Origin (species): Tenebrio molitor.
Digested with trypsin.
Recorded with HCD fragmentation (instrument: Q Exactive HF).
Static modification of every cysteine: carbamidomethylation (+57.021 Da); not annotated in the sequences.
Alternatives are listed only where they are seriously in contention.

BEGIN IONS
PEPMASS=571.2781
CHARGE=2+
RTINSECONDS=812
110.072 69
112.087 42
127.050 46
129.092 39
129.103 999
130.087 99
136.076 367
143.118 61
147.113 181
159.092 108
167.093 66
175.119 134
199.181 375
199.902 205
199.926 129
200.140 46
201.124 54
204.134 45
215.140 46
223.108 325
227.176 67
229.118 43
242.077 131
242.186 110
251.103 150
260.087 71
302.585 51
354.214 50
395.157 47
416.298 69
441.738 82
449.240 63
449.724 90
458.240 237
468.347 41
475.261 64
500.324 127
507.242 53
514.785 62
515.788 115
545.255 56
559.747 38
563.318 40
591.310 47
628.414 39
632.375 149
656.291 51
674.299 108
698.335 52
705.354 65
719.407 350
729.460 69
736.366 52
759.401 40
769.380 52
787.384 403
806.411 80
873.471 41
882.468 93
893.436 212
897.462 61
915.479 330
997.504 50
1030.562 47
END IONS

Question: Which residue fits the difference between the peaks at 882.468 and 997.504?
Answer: The distance between the peaks is 115.036, which fits the residue mass of aspartate (D), 115.027.

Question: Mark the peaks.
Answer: 147.11 [y1 +K], 416.30 [y3 +IR], 632.38 [y5 +SE], 719.41 [y6 +S], 882.47 [y7 +Y], 441.74 [y7++], 997.50 [y8 +D], 260.09 [b3 +GSD], 129.10 [y1-H2O], 130.09 [y1-NH3], 127.05 [b2-H2O], 242.08 [b3-H2O], 112.09 [R-NH3 immonium], 136.08 [Y immonium]

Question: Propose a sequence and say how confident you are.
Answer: GSDYSSEIRK [99%]

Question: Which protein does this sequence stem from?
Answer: Enoyl reductase (ER) domain-containing protein (GEV33_014167, A0A8J6H7D6), residues 715 to 724.

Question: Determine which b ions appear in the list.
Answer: b3.

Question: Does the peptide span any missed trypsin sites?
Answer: 1 missed, following R9.

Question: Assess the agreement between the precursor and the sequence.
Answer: The deviation from the calculated m/z of 571.2778 is +0.5 ppm.